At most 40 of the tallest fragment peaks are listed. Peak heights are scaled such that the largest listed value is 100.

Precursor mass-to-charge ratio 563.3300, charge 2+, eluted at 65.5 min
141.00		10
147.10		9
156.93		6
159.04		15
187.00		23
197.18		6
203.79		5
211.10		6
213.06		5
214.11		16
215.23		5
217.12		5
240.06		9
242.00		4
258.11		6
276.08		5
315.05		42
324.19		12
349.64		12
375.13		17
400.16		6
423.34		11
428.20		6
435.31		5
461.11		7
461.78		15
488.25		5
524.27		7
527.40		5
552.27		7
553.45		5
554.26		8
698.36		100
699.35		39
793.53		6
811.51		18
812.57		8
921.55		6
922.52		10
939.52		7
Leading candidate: GEQLPLLVEK 0.99
Formula: C51H88N12O16; Mass error: +1.2 ppm; Matched intensity: 70%; Observed mass: 1124.645 Da
Identified fragments: y1 at 147.10, a2 at 159.04, b2 at 187.00, y2-H2O at 258.11, y2 at 276.08, b3 at 315.05, y6++ at 349.64, y3 at 375.13, a4 at 400.16, b4 at 428.20, y4 at 488.25, prec-H2O++ at 554.26, y6 at 698.36, y6 M+1 at 699.35, y7-H2O at 793.53, y7 at 811.51, y7 M+1 at 812.57, y8-H2O at 921.55, y8-NH3 at 922.52, y8 at 939.52

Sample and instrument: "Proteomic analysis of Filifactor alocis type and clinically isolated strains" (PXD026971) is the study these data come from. Derived from Filifactor alocis. Sample conditions: material: cells; medium: fastidious anaerobe agar; time: 3 days; extract: tryptic digest (PreOmics iST). Peptides were generated by digestion with trypsin. Recorded with HCD fragmentation (instrument: Orbitrap Fusion). Fragment masses are of low resolution, good to about 0.5 m/z.